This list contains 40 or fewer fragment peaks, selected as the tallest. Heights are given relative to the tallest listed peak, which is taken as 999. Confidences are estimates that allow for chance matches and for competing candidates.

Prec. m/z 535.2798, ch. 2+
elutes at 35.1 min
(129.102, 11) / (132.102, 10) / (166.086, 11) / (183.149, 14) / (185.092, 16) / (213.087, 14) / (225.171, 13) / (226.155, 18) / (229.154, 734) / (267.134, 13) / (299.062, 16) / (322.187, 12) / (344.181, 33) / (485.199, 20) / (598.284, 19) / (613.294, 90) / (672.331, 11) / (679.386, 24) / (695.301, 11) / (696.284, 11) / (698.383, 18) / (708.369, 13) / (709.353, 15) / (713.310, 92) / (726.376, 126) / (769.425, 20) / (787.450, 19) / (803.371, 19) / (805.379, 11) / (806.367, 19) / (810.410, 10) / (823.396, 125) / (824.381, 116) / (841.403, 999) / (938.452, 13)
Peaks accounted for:
| m/z | ion |
|---|---|
| 132.102 | y1 |
| 185.092 | internal DP-CO |
| 213.087 | internal DP |
| 226.155 | b2 |
| 229.154 | y2 |
| 322.187 | b3-H2O |
| 344.181 | y3 |
| 485.199 | internal PNSGE |
| 598.284 | internal PNSGEL |
| 613.294 | b6 |
| 698.383 | a7 |
| 708.369 | b7-H2O |
| 709.353 | b7-NH3 |
| 726.376 | b7 |
| 823.396 | b8-H2O |
| 824.381 | b8-NH3 |
| 841.403 | b8 |
| 938.452 | b9 |
First choice: KPNSGELDPL
Match confidence: 0.99
Next best: none close
Elemental formula: C46H76N12O17
Mass error: -0.1 ppm
Matched intensity: 88%
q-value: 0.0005
Source protein: Exosome RNA helicase MTR4 (MTREX, P42285)
Location: 684-693
Organism: Homo sapiens
Neutral mass: 1068.545 Da
Order not shown by the fragments: K1-P2, N3-E6

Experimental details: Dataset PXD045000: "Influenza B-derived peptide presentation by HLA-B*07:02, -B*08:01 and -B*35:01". Organism(s): Homo sapiens. Experimental condition: strain: C1R.B*07:02; material: B-lymphoblastoid cells; genotype: transfected with HLA-B*07:02; treatment: uninfected; extract: HLA class I peptides immunopurified with W6/32 antibody; fraction: pool 5. Note that the peptides were measured with no protease digestion. Instrument of acquisition: Q Exactive.